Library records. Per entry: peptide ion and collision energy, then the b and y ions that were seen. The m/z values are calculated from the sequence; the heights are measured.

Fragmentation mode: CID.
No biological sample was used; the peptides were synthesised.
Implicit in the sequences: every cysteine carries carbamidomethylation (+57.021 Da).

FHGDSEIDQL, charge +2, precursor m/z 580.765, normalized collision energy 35
260.160 83 y2
285.135 22 b2
337.132 2 b6^2+
342.156 5 b3
375.187 163 y3
393.674 28 b7^2+
451.188 340 b8^2+
457.183 32 b4
488.271 61 y4
515.217 999 b9^2+
544.215 26 b5
617.314 17 y5
673.258 233 b6
704.346 13 y6
786.342 786 b7
819.373 1 y7
876.395 14 y8
901.369 307 b8
1013.453 4 y9
1029.427 193 b9

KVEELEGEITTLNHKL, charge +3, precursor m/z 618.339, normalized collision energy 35
199.132 10 y3^2+
228.171 43 b2
256.153 10 y4^2+
260.197 63 y2
300.174 29 b5^2+
312.695 46 y5^2+
357.213 46 b3
363.219 52 y6^2+
393.206 22 b7^2+
397.256 68 y3
413.743 151 y7^2+
470.285 257 y8^2+
486.256 86 b4
511.299 233 y4
514.269 51 b9^2+
534.806 75 y9^2+
563.317 131 y10^2+
564.793 190 b10^2+
599.340 344 b5
624.383 59 y5
627.838 23 y11^2+
684.380 93 y12^2+
725.430 248 y6
728.383 143 b6
748.901 137 y13^2+
785.404 62 b7
797.410 125 b14^2+
813.423 697 y14^2+
826.478 692 y7
861.457 999 b15^2+
862.957 887 y15^2+
914.447 344 b8
939.562 81 y8
1027.531 118 b9
1068.605 16 y9
1125.626 32 y10
1128.578 23 b10
1229.626 15 b11
1254.669 2 y11
1456.753 7 b13

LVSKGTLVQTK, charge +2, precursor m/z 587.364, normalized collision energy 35
213.160 80 b2
243.158 486 b5^2+
248.160 62 y2
300.192 57 b3
345.213 4 y6^2+
350.224 4 b7^2+
373.724 8 y7^2+
376.219 59 y3
428.287 78 b4
437.771 150 y8^2+
463.787 50 b9^2+
475.287 77 y4
481.287 806 y9^2+
485.308 56 b5
514.311 84 b10^2+
530.822 316 y10^2+
689.419 130 y6
699.440 54 b7
746.441 999 y7
798.508 119 b8
874.536 107 y8
926.567 102 b9
961.568 432 y9
1027.615 94 b10

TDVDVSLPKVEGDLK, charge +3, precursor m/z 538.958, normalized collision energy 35
188.116 1 y3^2+
217.082 82 b2
260.197 61 y2
281.148 2 y5^2+
316.150 22 b3
375.224 3 y3
394.729 7 y7^2+
431.177 77 b4
432.245 53 y4
443.256 43 y8^2+
478.258 6 b9^2+
499.798 32 y9^2+
527.793 39 b10^2+
530.246 65 b5
543.314 25 y10^2+
561.288 6 y5
592.314 6 b11^2+
592.848 111 y11^2+
617.278 12 b6
620.825 7 b12^2+
650.361 387 y12^2+
660.356 11 y6
678.338 36 b13^2+
699.896 999 y13^2+
730.362 15 b7
757.409 98 y14^2+
788.451 2 y7
827.415 10 b8
885.504 11 y8
955.509 1 b9
998.588 1 y9
1054.578 1 b10
1085.620 2 y10
1355.669 1 b13

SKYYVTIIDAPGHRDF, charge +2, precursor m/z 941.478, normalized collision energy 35
281.113 1 y2
379.198 24 b3
437.214 41 y3
514.251 8 y9^2+
542.261 50 b4
542.290 50 b9^2+
574.273 26 y4
621.317 10 y11^2+
626.335 3 b11^2+
631.295 37 y5
641.329 139 b5
670.852 13 y12^2+
723.375 4 b13^2+
728.347 533 y6
742.377 57 b6
752.383 52 y13^2+
799.385 999 y7
801.425 116 b14^2+
833.915 200 y14^2+
855.461 249 b7
858.939 182 b15^2+
897.962 9 y15^2+
914.411 393 y8
968.545 142 b8
1027.496 466 y9
1083.572 522 b9
1140.580 197 y10
1154.609 225 b10
1241.627 416 y11
1251.662 11 b11
1308.683 14 b12
1340.696 148 y12
1445.742 38 b13
1503.759 85 y13
1601.844 1 b14
1666.822 28 y14

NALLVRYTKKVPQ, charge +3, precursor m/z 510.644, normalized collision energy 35
147.076 10 y1
186.087 81 b2
236.150 2 y4^2+
244.129 89 y2
299.171 177 b3
300.197 33 y5^2+
334.216 13 b6^2+
343.198 17 y3
350.721 5 y6^2+
412.255 28 b4
415.748 6 b7^2+
432.253 17 y7^2+
471.293 11 y4
559.838 355 y9^2+
594.367 53 b10^2+
599.388 62 y5
616.380 999 y10^2+
643.901 67 b11^2+
667.425 10 b6
672.922 933 y11^2+
692.427 247 b12^2+
700.435 61 y6
708.440 171 y12^2+
830.488 3 b7
863.499 13 y7
931.536 3 b8
1059.631 2 b9
1118.668 1 y9
1187.726 1 b10

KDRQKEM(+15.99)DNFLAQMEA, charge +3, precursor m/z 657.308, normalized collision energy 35
219.098 18 y2
244.129 14 b2
328.696 8 b5^2+
350.138 41 y3
393.217 30 b6^2+
400.230 16 b3
466.735 15 b7^2+
478.197 25 y4
524.248 53 b8^2+
528.289 33 b4
549.234 64 y5
581.269 21 b9^2+
662.318 8 y6
711.346 190 b11^2+
746.864 314 b12^2+
785.426 18 b6
785.847 18 y13^2+
809.386 15 y7
810.894 999 b13^2+
863.898 42 y14^2+
876.414 815 b14^2+
921.411 104 y15^2+
923.429 20 y8
932.462 30 b7
940.935 82 b15^2+
1038.456 5 y9
1047.489 22 b8
1161.532 1 b9
1185.491 18 y10
1308.600 1 b10
1314.534 1 y11
1421.684 1 b11
1492.721 1 b12